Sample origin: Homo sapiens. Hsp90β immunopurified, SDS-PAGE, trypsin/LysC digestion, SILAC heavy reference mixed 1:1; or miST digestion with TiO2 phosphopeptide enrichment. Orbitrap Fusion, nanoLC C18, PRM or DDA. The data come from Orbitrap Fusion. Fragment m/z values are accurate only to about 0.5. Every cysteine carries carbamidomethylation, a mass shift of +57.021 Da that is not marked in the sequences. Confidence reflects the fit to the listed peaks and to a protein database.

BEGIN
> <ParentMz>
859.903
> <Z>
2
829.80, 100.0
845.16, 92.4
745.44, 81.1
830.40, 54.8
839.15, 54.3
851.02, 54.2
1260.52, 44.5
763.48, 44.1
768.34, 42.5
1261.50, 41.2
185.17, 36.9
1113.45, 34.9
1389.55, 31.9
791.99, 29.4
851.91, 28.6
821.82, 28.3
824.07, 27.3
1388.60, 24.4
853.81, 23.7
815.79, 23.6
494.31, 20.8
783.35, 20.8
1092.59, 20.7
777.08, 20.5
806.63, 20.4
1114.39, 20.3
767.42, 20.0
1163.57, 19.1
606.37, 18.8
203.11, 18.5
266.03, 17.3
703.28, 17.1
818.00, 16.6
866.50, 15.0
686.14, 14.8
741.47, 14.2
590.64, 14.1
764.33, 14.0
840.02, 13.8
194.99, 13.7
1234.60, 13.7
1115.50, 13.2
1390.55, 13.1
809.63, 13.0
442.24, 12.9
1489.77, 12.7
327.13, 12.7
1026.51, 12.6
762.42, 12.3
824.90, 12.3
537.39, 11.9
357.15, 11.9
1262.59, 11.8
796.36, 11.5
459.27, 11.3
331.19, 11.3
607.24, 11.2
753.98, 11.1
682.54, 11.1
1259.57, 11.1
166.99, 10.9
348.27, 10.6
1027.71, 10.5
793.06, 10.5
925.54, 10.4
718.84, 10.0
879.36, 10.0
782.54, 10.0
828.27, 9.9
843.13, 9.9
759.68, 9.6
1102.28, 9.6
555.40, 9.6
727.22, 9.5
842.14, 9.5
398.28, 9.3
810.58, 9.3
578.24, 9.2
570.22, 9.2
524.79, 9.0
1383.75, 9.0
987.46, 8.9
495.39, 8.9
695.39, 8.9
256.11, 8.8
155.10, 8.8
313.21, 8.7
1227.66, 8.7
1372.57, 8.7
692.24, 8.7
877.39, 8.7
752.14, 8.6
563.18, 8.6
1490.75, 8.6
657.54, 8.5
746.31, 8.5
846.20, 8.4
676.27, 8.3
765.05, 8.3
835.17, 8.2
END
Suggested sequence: K[+8.0142]GHQFSCVCLHGDR[+10.0083] [0.99]
Mods: a heavy SILAC label on K1 and a heavy SILAC label on R14
Theoretical neutral mass: 1717.7896 Da
Cleavages seen: 11 of 13
From protein: ATP-dependent RNA helicase DDX1 (DDX1, Q92499)
Position in protein: 536-549
Organism: Homo sapiens
Neutral mass: 1717.791 Da
Labelled peaks: 185.17 [y1]; 357.15 [y3]; 494.31 [y4]; 767.42 [y6]; 866.50 [y7]; 1026.51 [y8]; 1113.45 [y9]; 1260.52 [y10]; 1388.60 [y11]; 763.48 [y12^2]; 791.99 [y13^2]; 331.19 [b3]; 459.27 [b4]; 606.37 [b5]; 768.34 [b13^2]; 313.21 [b3-H2O]; 442.24 [b4-NH3]; 676.27 [b6-NH3]; 851.02 [prec-H2O^2]; 495.39 [y4 isotope]; 1114.39 [y9 isotope]; 1261.50 [y10 isotope]